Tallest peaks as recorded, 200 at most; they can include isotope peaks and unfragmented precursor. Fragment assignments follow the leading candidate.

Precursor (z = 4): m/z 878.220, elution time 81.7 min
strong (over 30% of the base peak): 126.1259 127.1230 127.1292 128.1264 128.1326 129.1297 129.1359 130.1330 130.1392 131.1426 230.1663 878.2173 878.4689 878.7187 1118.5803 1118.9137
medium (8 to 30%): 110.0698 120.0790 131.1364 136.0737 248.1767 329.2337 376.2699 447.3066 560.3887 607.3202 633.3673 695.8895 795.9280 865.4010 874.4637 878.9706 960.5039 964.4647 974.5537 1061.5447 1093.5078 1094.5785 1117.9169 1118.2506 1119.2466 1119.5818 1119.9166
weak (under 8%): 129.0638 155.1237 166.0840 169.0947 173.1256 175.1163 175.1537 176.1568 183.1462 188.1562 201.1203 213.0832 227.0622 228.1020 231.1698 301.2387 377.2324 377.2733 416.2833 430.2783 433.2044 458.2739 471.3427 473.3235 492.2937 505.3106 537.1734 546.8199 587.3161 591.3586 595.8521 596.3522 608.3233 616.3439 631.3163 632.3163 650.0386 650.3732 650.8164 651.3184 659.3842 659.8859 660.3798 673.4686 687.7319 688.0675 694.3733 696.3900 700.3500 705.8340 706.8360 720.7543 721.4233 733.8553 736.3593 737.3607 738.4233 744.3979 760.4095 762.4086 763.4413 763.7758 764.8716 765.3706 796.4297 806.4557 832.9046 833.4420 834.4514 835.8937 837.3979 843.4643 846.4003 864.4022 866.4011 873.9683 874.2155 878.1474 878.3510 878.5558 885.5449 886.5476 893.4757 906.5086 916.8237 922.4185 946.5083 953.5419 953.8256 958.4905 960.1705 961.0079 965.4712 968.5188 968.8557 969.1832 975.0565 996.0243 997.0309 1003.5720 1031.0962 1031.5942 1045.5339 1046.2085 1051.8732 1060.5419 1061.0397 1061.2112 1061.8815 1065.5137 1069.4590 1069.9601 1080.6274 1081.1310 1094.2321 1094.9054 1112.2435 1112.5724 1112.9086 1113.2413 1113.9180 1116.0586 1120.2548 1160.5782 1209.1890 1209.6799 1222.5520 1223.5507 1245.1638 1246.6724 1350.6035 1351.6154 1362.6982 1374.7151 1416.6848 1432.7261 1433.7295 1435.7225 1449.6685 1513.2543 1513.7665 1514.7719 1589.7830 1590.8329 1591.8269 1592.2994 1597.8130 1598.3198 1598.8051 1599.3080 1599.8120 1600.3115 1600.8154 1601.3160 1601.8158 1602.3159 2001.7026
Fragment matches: 376.2699 y1 +K(tmt), 505.3106 y2 +E, 633.3673 y3 +Q, 762.4086 y4 +E, 833.4420 y5 +A, 595.8521 y6(2+) +K(tmt), 695.8895 y8(2+) +AE, 760.4095 y9(2+) +E, 795.9280 y10(2+) +A, 974.5537 y11(2+) +K(tmt), 650.0386 y11(3+), 1031.0962 y12(2+) +L, 687.7319 y12(3+), 1080.6274 y13(2+) +V, 720.7543 y13(3+), 763.4413 y14(3+) +Q, 806.4557 y15(3+) +E, 968.5188 y19(3+), 1061.2112 y21(3+) +YD, 329.2337 b1 +(tmt)-V, 492.2937 b2 +Y, 607.3202 b3 +D, 736.3593 b4 +E, 865.4010 b5 +E, 964.4647 b6 +V, 1093.5078 b7 +E, 1222.5520 b8 +E, 1350.6035 b9 +Q, 1449.6685 b10 +V, 996.0243 b13(2+) +LK(tmt)A, 1060.5419 b14(2+) +E, 1160.5782 b16(2+) +AE, 916.8237 b18(3+) +K(tmt)A, 1045.5339 b21(3+) +EQE, 616.3439 y3-NH3, 744.3979 y4-H2O, 301.2387 a1, 1065.5137 a7, 873.9683 parent-NH3(4+), 878.2173 parent(4+), 471.3427 int. LK(tmt), 537.1734 int. YDEE, 136.0737 immonium Y, 230.1663 tag ion, 126.1259 reporter, 127.1230 reporter, 127.1292 reporter, 128.1264 reporter, 128.1326 reporter, 129.1297 reporter, 129.1359 reporter, 130.1330 reporter, 130.1392 reporter, 131.1364 reporter, 131.1426 reporter, 231.1698 tag ion M+1, 377.2733 y1 M+1, 596.3522 y6(2+) M+1, 608.3233 b3 M+1, 650.3732 y11(3+) M+1, 688.0675 y12(3+) M+1, 696.3900 y8(2+) M+1, 737.3607 b4 M+1, 763.7758 y14(3+) M+1, 796.4297 y10(2+) M+1, 834.4514 y5 M+1, 866.4011 b5 M+1, 874.2155 parent-NH3(4+) M+1, 874.4637 parent-NH3(4+) M+2, 878.4689 parent(4+) M+1, 878.7187 parent(4+) M+2, 878.9706 parent(4+) M+3, 965.4712 b6 M+1, 968.8557 y19(3+) M+1, 969.1832 y19(3+) M+2, 975.0565 y11(2+) M+1, 1031.5942 y12(2+) M+1, 1061.0397 b14(2+) M+1, 1061.5447 y21(3+) M+1, 1061.8815 y21(3+) M+2, 1081.1310 y13(2+) M+1, 1223.5507 b8 M+1, 1351.6154 b9 M+1
Peptide: (tmt)-VYDEEVEEQVLK(tmt)AEAEK(tmt)AEQEK(tmt) - firm, 99%
Modifications: a TMT 6/10/11-plex tag on the N-terminus, a TMT 6/10/11-plex tag on K12, a TMT 6/10/11-plex tag on K17 and a TMT 6/10/11-plex tag on K22
Bonds covered: 20 of 21
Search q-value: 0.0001
From protein: WASH complex subunit 2 (Washc2, Q6PGL7)
Location: 98-119
Observed mass: 3508.851 Da

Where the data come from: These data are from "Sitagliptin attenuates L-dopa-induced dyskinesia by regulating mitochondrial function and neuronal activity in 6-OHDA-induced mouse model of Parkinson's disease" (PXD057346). The biological source of the sample is Mus musculus. Experimental condition: run type: fraction series; material: striatum; mixed conditions: vehicle + L-dopa and sitagliptin + L-dopa; fraction: fraction 01. Peptides were produced with trypsin as the protease. Spectra from Orbitrap Exploris 240, fragmentation method HCD.